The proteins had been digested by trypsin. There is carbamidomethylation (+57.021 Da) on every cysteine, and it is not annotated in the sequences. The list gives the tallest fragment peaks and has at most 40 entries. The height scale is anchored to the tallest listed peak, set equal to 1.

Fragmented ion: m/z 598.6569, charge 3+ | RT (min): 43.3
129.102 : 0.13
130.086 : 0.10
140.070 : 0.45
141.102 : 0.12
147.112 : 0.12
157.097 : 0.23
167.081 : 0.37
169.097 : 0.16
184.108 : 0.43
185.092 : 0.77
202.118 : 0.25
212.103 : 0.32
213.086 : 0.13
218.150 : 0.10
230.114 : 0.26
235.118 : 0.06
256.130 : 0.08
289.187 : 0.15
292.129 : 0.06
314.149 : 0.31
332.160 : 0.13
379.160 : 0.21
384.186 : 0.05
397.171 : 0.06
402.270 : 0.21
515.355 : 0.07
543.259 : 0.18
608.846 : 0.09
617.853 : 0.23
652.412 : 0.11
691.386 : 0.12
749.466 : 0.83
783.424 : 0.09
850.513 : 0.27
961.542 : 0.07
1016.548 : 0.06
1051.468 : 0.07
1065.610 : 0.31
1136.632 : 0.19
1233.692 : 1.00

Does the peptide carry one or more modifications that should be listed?
No modification to report.

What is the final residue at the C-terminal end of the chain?
Lysine, K.

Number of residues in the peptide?
Number of residues: 17.

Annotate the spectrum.
y1-H2O+ = 129.10, y1-NH3+ = 130.09, int. PA-CO = 141.10, y1+ = 147.11, int. PS-CO = 157.10, int. PS-H2O = 167.08, int. PA = 169.10, int. PS = 185.09, a2+ = 202.12, b2-H2O+ = 212.10, b2-NH3+ = 213.09, y2+ = 218.15, b2+ = 230.11, int. PH = 235.12, int. PAS = 256.13, y3+ = 289.19, int. PSF-H2O = 314.15, int. PSF = 332.16, int. PASQ = 384.19, b4-NH3+ = 397.17, y4+ = 402.27, y5+ = 515.36, b5-H2O+ = 543.26, y6+ = 652.41, y7+ = 749.47, y8+ = 850.51, y9-NH3+ = 961.54, y10+ = 1065.61, y11+ = 1136.63, y12+ = 1233.69

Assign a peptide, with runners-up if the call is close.
QTPSFPASQTPHILAAK
P(correct): 99%
Not ruled out: -

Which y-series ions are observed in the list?
y1, y2, y3, y4, y5, y6, y7, y8, y10, y11 and y12.

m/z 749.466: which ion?
m/z 749.466 is identified as y7+, representing the last 7 residues (PHILAAK), charge 1+.

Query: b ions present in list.
b2.

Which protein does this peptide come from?
Methyltransferase domain-containing protein (SMACR_09004, A0A8S8ZZT5), residues 175 to 191.